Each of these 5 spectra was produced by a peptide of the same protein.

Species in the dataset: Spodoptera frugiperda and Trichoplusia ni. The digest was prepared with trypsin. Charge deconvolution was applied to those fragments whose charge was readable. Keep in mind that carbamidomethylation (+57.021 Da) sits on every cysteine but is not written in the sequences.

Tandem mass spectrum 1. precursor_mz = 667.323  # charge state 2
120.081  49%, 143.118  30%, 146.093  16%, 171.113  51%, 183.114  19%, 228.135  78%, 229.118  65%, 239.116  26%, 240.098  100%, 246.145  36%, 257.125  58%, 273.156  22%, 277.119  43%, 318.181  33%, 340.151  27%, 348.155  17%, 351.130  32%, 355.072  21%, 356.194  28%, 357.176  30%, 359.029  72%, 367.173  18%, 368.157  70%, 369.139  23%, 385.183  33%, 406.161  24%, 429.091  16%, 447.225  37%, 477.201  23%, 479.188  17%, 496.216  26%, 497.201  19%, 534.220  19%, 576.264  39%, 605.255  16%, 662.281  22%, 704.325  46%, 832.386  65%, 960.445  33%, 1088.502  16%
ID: VAFEEQQQQQV (0.99)
Fragment ions: F immonium at 120.081 | a2 at 143.118 | b2 at 171.113 | y2-H2O at 228.135 | y2-NH3 at 229.118 | y2 at 246.145 | b3 at 318.181 | int. AFE at 348.155 | y3-H2O at 356.194 | y3-NH3 at 357.176 | int. QQQ at 385.183 | int. FEE at 406.161 | b4 at 447.225 | int. AFEE at 477.201 | int. FEEQ at 534.220 | b5 at 576.264 | b6 at 704.325 | b7 at 832.386 | b8 at 960.445 | b9 at 1088.502

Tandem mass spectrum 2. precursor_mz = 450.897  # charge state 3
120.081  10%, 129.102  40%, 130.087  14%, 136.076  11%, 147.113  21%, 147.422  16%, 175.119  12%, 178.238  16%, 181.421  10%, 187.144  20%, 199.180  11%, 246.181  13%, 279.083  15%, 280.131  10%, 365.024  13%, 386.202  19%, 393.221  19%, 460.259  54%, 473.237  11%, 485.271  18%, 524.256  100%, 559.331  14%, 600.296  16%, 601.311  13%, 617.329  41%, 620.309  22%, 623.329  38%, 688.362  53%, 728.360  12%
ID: KEQVDQVMM(+15.99)VK (0.90) or KEQVDQVM(+15.99)MVK (0.10)
The fragments leave the site open.
Fragment ions (best match): y1-H2O at 129.102 | y1-NH3 at 130.087 | y1 at 147.113 | y2 at 246.181 | int. MM(+15.99) at 279.083 | b3 at 386.202 | y3 at 393.221 | y4-CH4SO at 460.259 | b4 at 485.271 | y4 at 524.256 | y5-CH4SO at 559.331 | b5 at 600.296 | y5 at 623.329 | b6 at 728.360

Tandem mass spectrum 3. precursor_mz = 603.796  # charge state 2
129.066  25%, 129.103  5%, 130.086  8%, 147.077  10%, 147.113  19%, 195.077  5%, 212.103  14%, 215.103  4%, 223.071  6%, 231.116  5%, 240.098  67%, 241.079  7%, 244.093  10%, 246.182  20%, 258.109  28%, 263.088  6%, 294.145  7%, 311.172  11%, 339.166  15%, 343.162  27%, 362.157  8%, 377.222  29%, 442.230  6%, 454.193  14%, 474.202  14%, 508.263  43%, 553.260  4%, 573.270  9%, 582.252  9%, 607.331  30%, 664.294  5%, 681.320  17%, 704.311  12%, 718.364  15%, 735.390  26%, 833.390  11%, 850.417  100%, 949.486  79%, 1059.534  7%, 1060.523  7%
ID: EQVDQVMMVK (0.99)
Fragment ions: y1-H2O at 129.103 | y1-NH3 at 130.086 | y1 at 147.113 | int. VD at 215.103 | int. VM at 231.116 | b2-H2O at 240.098 | b2-NH3 at 241.079 | int. DQ at 244.093 | y2 at 246.182 | b2 at 258.109 | int. MM at 263.088 | b3-H2O at 339.166 | int. QVD at 343.162 | int. VMM at 362.157 | y3 at 377.222 | int. VDQV at 442.230 | b4-H2O at 454.193 | int. DQVM at 474.202 | y4 at 508.263 | b5-H2O at 582.252 | y5 at 607.331 | b6-H2O at 681.320 | y6-NH3 at 718.364 | y6 at 735.390 | y7-NH3 at 833.390 | y7 at 850.417 | y8 at 949.486 | y9-H2O at 1059.534 | y9-NH3 at 1060.523

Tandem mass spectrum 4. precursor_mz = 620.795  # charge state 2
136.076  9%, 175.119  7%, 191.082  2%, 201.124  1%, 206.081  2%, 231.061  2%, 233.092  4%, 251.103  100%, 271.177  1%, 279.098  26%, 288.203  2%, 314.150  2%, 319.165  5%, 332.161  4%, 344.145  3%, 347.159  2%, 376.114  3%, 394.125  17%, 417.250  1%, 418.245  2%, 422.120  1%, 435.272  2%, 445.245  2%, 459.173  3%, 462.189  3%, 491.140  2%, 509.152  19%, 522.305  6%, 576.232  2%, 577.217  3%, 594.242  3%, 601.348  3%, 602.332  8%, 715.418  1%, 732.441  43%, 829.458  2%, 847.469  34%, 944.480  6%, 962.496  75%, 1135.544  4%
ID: DYDDLPSFIR (0.99)
Fragment ions: Y immonium at 136.076 | y1 at 175.119 | int. DD at 231.061 | a2 at 251.103 | y2-NH3 at 271.177 | b2 at 279.098 | y2 at 288.203 | int. PSF-H2O at 314.150 | int. PSF at 332.161 | int. DDL at 344.145 | b3-H2O at 376.114 | b3 at 394.125 | y3-NH3 at 418.245 | y3 at 435.272 | int. LPSF at 445.245 | b4-H2O at 491.140 | b4 at 509.152 | y4 at 522.305 | y5-H2O at 601.348 | y5-NH3 at 602.332 | y6-NH3 at 715.418 | y6 at 732.441 | y7-H2O at 829.458 | y7 at 847.469 | y8-H2O at 944.480 | y8 at 962.496

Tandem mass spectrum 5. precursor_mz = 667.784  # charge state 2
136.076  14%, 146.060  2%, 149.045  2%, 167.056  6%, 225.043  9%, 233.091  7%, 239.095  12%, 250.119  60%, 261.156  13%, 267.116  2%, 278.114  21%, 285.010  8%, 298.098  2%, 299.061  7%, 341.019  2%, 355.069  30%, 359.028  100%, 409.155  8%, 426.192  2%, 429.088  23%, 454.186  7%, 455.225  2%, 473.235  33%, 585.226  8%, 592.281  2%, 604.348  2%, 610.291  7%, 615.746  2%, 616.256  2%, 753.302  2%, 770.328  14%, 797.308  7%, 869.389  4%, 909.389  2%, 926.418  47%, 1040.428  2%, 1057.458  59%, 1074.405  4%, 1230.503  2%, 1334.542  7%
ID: NYMGVCHPDNK (0.99)
Fragment ions: Y immonium at 136.076 | a2 at 250.119 | y2 at 261.156 | b2 at 278.114 | int. CH at 298.098 | b3 at 409.155 | y7-H2O++ at 426.192 | int. GVCH at 454.186 | y4-H2O at 455.225 | y4 at 473.235 | y5-H2O at 592.281 | y5 at 610.291 | y6-NH3 at 753.302 | y6 at 770.328 | y7 at 869.389 | y8-NH3 at 909.389 | y8 at 926.418 | y9-NH3 at 1040.428 | y9 at 1057.458 | b9 at 1074.405

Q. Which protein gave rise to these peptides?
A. Lon protease homolog, mitochondrial (LOC113493795, A0A7E5VH18, Trichoplusia ni).

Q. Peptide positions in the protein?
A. KEQVDQVMMVK (268-278), EQVDQVMMVK (269-278), NYMGVCHPDNK (825-835), DYDDLPSFIR (921-930), VAFEEQQQQQV (947-957).

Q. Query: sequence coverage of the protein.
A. Coverage by residue: 43 of 957 (4%).